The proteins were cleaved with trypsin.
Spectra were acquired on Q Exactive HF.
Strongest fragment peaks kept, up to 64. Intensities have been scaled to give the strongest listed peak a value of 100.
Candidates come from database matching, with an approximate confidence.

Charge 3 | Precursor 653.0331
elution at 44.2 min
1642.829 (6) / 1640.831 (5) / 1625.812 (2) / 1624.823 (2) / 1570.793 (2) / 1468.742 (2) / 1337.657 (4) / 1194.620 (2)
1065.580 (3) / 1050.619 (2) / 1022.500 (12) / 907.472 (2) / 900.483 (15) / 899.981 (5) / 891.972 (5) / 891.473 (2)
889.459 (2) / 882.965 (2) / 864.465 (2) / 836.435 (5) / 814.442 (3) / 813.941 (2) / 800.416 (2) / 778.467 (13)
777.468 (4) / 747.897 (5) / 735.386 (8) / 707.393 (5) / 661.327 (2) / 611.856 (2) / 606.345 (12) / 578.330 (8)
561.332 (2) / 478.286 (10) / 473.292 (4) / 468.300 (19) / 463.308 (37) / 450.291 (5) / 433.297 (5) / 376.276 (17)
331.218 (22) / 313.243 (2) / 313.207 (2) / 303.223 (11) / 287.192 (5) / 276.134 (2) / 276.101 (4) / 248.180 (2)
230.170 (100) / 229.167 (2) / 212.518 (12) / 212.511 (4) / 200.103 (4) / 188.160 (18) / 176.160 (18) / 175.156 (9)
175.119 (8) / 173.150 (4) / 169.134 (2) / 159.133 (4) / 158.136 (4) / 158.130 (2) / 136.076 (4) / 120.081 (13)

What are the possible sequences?
  (tmt)-TFQETADK(tmt)DSK(tmt): confident, 99%

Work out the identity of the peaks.
mz,ion
120.081,imm F
230.170,whole tag
303.223,a1
331.218,b1
376.276,y1
450.291,a2
463.308,y2
468.300,y4(2+)
478.286,b2
561.332,y6(2+)
578.330,y3
606.345,b3
611.856,y7(2+)
707.393,a4
735.386,b4
747.897,b9(2+)
813.941,y10(2+)
814.442,y10(2+)+i
836.435,b5
889.459,b6-18
907.472,b6
1022.500,b7
1050.619,y5

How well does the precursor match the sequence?
The m/z calculates to 653.0330, so the error is +0.1 ppm.

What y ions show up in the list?
y1, y2, y3, y4, y5, y6, y7 and y10.